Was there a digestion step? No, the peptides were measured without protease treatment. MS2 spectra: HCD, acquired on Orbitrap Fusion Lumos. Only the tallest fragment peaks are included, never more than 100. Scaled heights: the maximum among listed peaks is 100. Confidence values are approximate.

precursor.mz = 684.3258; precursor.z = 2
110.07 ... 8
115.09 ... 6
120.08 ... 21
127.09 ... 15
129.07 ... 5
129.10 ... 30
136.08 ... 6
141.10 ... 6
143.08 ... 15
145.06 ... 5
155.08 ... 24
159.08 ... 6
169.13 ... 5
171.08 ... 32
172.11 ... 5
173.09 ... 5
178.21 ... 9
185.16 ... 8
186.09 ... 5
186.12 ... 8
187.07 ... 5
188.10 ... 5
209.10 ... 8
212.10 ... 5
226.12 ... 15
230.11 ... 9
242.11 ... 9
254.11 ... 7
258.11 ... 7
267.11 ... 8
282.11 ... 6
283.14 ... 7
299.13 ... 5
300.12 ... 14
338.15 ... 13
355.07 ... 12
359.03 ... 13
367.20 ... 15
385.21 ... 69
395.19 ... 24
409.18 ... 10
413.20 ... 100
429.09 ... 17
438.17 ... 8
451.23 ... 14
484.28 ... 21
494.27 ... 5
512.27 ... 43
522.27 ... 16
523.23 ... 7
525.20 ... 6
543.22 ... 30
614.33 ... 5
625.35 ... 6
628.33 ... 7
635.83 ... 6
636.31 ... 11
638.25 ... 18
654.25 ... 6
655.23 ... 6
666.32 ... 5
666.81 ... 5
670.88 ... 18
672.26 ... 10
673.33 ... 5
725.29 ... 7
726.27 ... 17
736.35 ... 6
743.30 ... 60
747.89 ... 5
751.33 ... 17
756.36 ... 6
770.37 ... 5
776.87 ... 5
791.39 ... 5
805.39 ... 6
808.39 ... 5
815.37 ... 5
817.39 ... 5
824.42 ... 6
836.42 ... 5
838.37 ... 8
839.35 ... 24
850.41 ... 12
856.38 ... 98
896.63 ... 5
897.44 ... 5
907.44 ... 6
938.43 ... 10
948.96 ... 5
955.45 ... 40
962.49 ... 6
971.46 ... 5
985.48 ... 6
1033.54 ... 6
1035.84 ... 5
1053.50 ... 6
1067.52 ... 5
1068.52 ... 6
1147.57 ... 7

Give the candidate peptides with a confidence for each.
[Gln->pyro-Glu]-QSTLVIAEHANDS, probability 0.99

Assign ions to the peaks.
{"y5": 543.22, "y6": 672.26, "y7": 743.30, "y8": 856.38, "y9": 955.45, "y10": 1068.52, "b3": 300.12, "b4": 413.20, "b5": 512.27, "b6": 625.35, "b9": 962.49, "b10": 1033.54, "b11": 1147.57, "y5-H2O": 525.20, "y6-H2O": 654.25, "y6-NH3": 655.23, "y7-H2O": 725.29, "y7-NH3": 726.27, "y8-H2O": 838.37, "y8-NH3": 839.35, "y9-NH3": 938.43, "b3-H2O": 282.11, "b4-H2O": 395.19, "a2": 171.08, "a4": 385.21, "a5": 484.28, "int. AN": 186.09, "int. HA": 209.10, "int. EH": 267.11, "int. AEH": 338.15, "int. AEHA": 409.18, "int. HAND": 438.17, "int. IAEH": 451.23, "imm H": 110.07}

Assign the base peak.
Peak m/z 413.20 -> b4: the first 4 residues (QSTL), charge 1+.

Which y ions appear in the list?
y5, y6, y7, y8, y9 and y10.